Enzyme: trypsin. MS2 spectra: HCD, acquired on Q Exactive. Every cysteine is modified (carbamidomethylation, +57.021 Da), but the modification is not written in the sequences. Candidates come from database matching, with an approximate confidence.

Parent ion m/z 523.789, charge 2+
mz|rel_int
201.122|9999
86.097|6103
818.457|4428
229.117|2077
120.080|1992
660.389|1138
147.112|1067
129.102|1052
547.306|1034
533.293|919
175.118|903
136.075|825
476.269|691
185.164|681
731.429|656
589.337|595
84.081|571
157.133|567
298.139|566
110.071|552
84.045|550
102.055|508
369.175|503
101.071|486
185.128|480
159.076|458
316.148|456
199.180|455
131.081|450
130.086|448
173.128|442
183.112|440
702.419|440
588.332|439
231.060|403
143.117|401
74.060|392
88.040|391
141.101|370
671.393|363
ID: DISALASIEK
Match confidence: 0.99
Modifications: none
Elemental formula: C45H79N11O17
Calculated monoisotopic mass: 1045.5655 Da
Backbone bonds with an ion: 6 of 9
Termini: one end was not made by the enzyme
Residues whose order the peaks leave open: D1-I2, S7-E9
Identified fragments:
imm. E-H2O	84.045
imm. K-NH3	84.081
imm. L/I	86.097
a1+	88.040
imm. E	102.055
y1-H2O+	129.102
y1-NH3+	130.086
int(SA-CO)	131.081
y1+	147.112
int(AL-CO)	157.133
int(SA)	159.076
int(AL)	185.128
a2+	201.122
b2+	229.117
b3-H2O+	298.139
b3+	316.148
b4-H2O+	369.175
y4+	476.269
y5+	547.306
y6+	660.389
y7+	731.429
y8+	818.457